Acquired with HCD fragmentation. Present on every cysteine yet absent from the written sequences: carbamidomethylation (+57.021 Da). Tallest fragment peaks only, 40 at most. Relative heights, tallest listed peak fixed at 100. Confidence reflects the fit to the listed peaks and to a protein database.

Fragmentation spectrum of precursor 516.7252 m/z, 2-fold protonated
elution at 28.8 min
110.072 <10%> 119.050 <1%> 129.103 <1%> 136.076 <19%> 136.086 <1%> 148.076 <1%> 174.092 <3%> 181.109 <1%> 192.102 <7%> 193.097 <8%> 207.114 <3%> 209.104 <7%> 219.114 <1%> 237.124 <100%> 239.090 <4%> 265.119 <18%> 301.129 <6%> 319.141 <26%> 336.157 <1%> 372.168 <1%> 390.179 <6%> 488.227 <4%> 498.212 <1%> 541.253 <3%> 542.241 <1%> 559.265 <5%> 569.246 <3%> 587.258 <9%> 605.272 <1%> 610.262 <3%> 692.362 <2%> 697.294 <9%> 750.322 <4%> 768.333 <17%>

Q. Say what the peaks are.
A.
| m/z | ion |
|---|---|
| 110.072 | immonium H |
| 136.076 | immonium Y |
| 181.109 | int. AH-CO |
| 209.104 | int. AH |
| 237.124 | a2 |
| 265.119 | b2 |
| 301.129 | y2-H2O |
| 319.141 | y2 |
| 336.157 | b3 |
| 372.168 | y3-H2O |
| 390.179 | y3 |
| 610.262 | y5 |
| 697.294 | y6 |
| 750.322 | y7-H2O |
| 768.333 | y7 |

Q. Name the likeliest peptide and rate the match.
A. TYASGYAHY 99%

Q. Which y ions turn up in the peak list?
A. y2, y3, y5, y6 and y7.

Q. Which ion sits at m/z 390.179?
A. What appears at m/z 390.179 is y3, namely the last 3 residues (AHY), charge 1+.

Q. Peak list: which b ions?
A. b2 and b3.